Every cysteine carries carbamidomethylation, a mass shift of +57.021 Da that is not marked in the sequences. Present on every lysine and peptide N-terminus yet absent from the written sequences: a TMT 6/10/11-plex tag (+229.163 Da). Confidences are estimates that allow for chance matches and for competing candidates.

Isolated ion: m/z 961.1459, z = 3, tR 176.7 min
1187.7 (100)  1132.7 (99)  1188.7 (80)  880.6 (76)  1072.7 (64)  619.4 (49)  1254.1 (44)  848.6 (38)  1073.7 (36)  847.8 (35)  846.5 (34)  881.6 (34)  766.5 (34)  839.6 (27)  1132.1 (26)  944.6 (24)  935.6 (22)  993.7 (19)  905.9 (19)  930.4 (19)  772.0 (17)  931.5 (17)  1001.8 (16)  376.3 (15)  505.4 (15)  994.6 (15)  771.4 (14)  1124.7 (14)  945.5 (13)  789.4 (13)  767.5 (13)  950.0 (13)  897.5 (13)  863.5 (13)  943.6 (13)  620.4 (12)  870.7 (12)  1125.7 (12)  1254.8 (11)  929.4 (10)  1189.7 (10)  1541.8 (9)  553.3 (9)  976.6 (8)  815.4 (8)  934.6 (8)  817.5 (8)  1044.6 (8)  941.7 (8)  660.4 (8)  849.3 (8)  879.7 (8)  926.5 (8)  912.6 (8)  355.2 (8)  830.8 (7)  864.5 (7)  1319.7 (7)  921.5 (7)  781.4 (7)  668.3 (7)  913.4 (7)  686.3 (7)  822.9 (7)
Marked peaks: y1 (376.3); y2 (505.4); y3 (619.4); y4 (766.5); y5 (880.6); y6 (993.7); y7 (1124.7); y12^2 (847.8); y13^2 (905.9); b4 (660.4); b5 (789.4); b6 (846.5); b8 (1072.7); b9 (1187.7); b12 (1541.8); b13^2 (815.4); b14^2 (879.7); b16^2 (1001.8); b18^2 (1132.1); b20^2 (1254.1); y5-17 (863.5); y6-17 (976.6); b14-18^2 (870.7); b12^2 or b5-18 (771.4); y3 isotope (620.4); y4 isotope (767.5); y5-17 isotope (864.5); y5 isotope (881.6); y6 isotope (994.6); b8 isotope (1073.7); y7 isotope (1125.7); b9 isotope (1188.7)
Best hit: TEEAEGILDPQESEMLNFNEK [0.99]
Modified residues: only the fixed ones
Formula: C118[13C]8H199N27[15N]2O45S
Calculated monoisotopic mass: 2880.4105 Da
Precursor error: +1.9 ppm
Explained intensity: 65%
Protein match: B box and SPRY domain-containing protein (BSPRY, Q5W0U4)
Neutral mass: 2880.416 Da
Order not shown by the fragments: T1-A4, P10-E12

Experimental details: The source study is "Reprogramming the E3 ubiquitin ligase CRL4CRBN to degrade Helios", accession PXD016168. The sample was prepared from Homo sapiens. Experimental condition: run type: fraction series; strain: Jurkat; material: cells; health: T-cell acute lymphoblastic leukemia cell line; time: 4 hours; tmt channels: vehicle (DMSO) x3, ALV1 1 µM, ALV2 1 µM; fraction: 18. Digestion enzyme: trypsin. Mass spectrometer: Orbitrap Fusion Lumos. Fragmentation method: CID. Fragment tolerance: 0.5 m/z.